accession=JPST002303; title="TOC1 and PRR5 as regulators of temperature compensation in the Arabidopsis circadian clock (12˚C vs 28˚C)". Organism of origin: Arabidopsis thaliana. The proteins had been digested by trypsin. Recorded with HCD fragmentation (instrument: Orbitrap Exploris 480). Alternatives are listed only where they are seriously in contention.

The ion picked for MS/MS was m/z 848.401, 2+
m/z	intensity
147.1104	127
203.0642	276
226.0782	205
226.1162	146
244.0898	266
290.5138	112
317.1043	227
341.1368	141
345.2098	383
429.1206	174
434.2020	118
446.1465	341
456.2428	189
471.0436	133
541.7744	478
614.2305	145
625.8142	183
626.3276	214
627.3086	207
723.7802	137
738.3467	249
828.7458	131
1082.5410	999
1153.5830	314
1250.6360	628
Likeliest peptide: SDNEPAPQQQQQPTK [0.99]
Formula: C69H110N22O28; Calculated monoisotopic mass: 1694.7860 Da; Bonds covered: 7 of 14; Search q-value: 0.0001; Measured neutral mass: 1694.787 Da; Residues whose order the peaks leave open: S1-D2, P7-Q12, P13-T14
Fragment annotation: 147.1104: y1 +K, 345.2098: y3 +PT, 1082.5410: y9, 541.7744: y9 2+, 1153.5830: y10 +A, 1250.6360: y11 +P, 625.8142: y11 2+, 203.0642: b2 +SD, 317.1043: b3 +N, 446.1465: b4 +E, 614.2305: b6 +PA, 456.2428: y4-NH3, 738.3467: y13-H2O 2+, 429.1206: b4-NH3, 226.0782: internal NE-H2O, 226.1162: internal PQ, 244.0898: internal NE